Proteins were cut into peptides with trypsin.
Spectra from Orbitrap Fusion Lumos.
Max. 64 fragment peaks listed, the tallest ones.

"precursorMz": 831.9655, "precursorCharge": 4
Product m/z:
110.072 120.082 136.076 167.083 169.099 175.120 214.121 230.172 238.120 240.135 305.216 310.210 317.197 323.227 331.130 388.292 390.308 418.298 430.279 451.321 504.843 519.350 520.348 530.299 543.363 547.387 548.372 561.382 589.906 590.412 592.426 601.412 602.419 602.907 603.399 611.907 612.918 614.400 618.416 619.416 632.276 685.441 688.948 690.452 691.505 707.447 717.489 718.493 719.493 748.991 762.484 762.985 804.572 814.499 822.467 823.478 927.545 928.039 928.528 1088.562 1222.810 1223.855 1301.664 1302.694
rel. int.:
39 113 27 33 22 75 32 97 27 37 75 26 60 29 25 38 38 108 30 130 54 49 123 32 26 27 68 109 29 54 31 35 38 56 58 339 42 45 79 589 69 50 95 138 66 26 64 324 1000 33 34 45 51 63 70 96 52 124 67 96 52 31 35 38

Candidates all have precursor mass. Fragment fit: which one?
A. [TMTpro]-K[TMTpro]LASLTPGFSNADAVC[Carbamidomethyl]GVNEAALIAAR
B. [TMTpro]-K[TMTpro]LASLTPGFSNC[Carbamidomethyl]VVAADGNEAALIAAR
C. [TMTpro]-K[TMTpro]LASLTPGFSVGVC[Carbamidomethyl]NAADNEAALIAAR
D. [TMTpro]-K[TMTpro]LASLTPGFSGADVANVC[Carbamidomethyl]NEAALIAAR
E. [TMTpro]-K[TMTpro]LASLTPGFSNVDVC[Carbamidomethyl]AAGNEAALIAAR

Option D: [TMTpro]-K[TMTpro]LASLTPGFSGADVANVC[Carbamidomethyl]NEAALIAAR.

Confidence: 0.99
Assigned peaks: 120.082 = imm F, 175.120 = y1, 305.216 = tag ion, 317.197 = y3, 331.130 = internal-SGAD, 430.279 = y4, 504.843 = b4 2+, 543.363 = y5, 561.382 = b5 2+, 602.907 = b6-H2O 2+, 603.399 = b6-NH3 2+, 611.907 = b6 2+, 614.400 = y6, 685.441 = y7, 688.948 = b8 2+, 762.484 = b9 2+, 762.985 = b9 2+ 13C, 814.499 = y8, 927.545 = b13 2+, 928.528 = y9, 1088.562 = y10, 1222.810 = b6, 1301.664 = y12